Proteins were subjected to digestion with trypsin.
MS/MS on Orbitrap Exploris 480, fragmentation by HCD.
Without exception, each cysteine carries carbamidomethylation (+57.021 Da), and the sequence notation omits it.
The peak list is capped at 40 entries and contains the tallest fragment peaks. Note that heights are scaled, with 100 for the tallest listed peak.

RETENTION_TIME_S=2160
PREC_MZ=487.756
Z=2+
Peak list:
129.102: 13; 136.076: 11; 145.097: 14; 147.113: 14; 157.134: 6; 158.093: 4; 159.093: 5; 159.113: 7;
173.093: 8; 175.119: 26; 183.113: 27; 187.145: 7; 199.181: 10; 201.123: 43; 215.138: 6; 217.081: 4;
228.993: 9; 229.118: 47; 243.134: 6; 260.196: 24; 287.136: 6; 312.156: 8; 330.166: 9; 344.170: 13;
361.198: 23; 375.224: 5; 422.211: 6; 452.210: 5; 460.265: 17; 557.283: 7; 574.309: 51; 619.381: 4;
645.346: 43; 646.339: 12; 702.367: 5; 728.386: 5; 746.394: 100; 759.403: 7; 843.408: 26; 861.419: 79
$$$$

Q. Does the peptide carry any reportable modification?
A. No modifications to list.

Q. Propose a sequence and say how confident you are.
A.
1. LDTANVWR 99%

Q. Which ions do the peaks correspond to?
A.
* 145.10 = internal-TA-CO
* 158.09 = y1-NH3
* 159.09 = imm(W)
* 173.09 = internal-TA
* 175.12 = y1
* 201.12 = a2
* 217.08 = internal-DT
* 229.12 = b2
* 287.14 = internal-TAN
* 312.16 = b3-H2O
* 330.17 = b3
* 344.17 = y2-NH3
* 361.20 = y2
* 422.21 = y7-H2O^2
* 460.27 = y3
* 557.28 = y4-NH3
* 574.31 = y4
* 645.35 = y5
* 728.39 = y6-H2O
* 746.39 = y6
* 843.41 = y7-H2O
* 861.42 = y7